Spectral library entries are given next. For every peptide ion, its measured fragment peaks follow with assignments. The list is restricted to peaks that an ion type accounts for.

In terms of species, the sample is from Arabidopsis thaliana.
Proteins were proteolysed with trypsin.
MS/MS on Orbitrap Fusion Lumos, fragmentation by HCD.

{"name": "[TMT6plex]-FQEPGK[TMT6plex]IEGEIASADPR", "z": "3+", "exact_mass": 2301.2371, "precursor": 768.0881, "mz_values": [1016.045, 1007.040, 958.527, 949.519, 923.011, 914.504, 879.498, 843.980, 834.960, 787.436, 722.918, 694.404, 634.340, 629.883, 606.346, 573.342, 505.299, 377.239, 349.243, 272.172, 255.146, 254.162, 230.171, 175.119], "intensity_values": [706, 28, 28, 18, 43, 20, 71, 61, 15, 113, 16, 62, 85, 34, 26, 39, 37, 35, 18, 1000, 57, 28, 98, 86], "ann": ["b15(2+)", "b15-H2O(2+)", "b14(2+)", "b14-H2O(2+)", "b13(2+)", "b13-NH3(2+)", "b12(2+)", "b11(2+)", "y14(2+)", "b10(2+)", "b9(2+)", "b8(2+)", "b3", "b7(2+)", "a3", "b6(2+)", "b2", "b1", "a1", "y2", "y2-NH3", "y2-H2O", "whole tag", "y1"]}
P(correct): 99%

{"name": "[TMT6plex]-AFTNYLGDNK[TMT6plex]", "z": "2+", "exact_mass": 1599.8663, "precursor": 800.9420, "mz_values": [1300.676, 1226.601, 1225.607, 1153.608, 1111.564, 1052.559, 996.538, 939.517, 938.515, 826.432, 798.436, 792.434, 791.936, 775.453, 663.369, 662.369, 635.370, 605.347, 549.325, 531.317, 521.329, 490.320, 473.294, 448.277, 420.282, 376.277, 301.208, 273.213, 230.170, 216.098], "intensity_values": [129, 96, 73, 140, 340, 127, 62, 268, 143, 271, 152, 271, 72, 228, 406, 359, 43, 103, 163, 43, 46, 671, 58, 225, 80, 218, 358, 174, 1000, 44], "ann": ["y9", "b9 isotope", "b9", "y8", "b8", "y7", "b7", "b6", "y6", "b5", "a5", "parent-NH3(2+)", "parent-H2O(2+)", "y5", "b4", "y4", "a4", "y3", "b3", "b3-H2O", "a3", "y2", "y2-NH3", "b2", "a2", "y1", "b1", "a1", "whole tag", "int(TN)"]}
P(correct): 99%